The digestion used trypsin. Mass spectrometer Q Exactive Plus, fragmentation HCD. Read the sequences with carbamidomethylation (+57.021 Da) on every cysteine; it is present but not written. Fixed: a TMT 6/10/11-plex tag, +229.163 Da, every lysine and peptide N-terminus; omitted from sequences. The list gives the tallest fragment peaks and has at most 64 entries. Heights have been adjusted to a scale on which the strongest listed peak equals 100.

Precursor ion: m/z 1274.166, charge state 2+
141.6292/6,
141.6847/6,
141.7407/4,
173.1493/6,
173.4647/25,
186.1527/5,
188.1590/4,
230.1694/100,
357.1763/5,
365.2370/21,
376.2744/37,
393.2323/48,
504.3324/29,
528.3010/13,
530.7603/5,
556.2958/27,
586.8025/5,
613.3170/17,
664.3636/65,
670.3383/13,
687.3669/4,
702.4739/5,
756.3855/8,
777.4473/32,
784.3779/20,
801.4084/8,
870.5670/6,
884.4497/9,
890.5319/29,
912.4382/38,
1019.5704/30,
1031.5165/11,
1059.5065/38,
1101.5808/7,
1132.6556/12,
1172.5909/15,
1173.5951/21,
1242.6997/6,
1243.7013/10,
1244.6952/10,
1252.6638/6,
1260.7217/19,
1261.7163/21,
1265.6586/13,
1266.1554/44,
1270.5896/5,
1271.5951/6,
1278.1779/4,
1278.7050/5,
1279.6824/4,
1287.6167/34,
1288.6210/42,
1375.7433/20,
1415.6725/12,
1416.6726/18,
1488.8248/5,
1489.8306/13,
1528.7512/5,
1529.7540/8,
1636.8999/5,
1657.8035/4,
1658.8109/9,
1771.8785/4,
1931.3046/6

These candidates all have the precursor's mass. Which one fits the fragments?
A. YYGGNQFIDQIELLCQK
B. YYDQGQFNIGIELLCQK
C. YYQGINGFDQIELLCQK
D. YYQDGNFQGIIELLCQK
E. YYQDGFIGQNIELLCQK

YYGGNQFIDQIELLCQK, labeled A.

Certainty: 99%
Fragment assignments:
y1 +K: 376.2744
y2 +Q: 504.3324
y3 +C: 664.3636
y4 +L: 777.4473
y5 +L: 890.5319
y6 +E: 1019.5704
y7 +I: 1132.6556
y8 +Q: 1260.7217
y9 +D: 1375.7433
y10 +I: 1488.8248
b1 +Y: 393.2323
b2 +Y: 556.2958
b3 +G: 613.3170
b4 +G: 670.3383
b5 +N: 784.3779
b6 +Q: 912.4382
b7 +F: 1059.5065
b8 +I: 1172.5909
b9 +D: 1287.6167
b10 +Q: 1415.6725
b11 +I: 1528.7512
b12 +E: 1657.8035
y8-H2O: 1242.6997
b9-NH3: 1270.5896
a1: 365.2370
a2: 528.3010
a5: 756.3855
a6: 884.4497
a7: 1031.5165
parent-NH3^2: 1265.6586
int IDQ: 357.1763
whole tag: 230.1694
b8 13C: 1173.5951
y8 13C: 1261.7163
b9-NH3 13C: 1271.5951
b9 13C: 1288.6210
b10 13C: 1416.6726
b11 13C: 1529.7540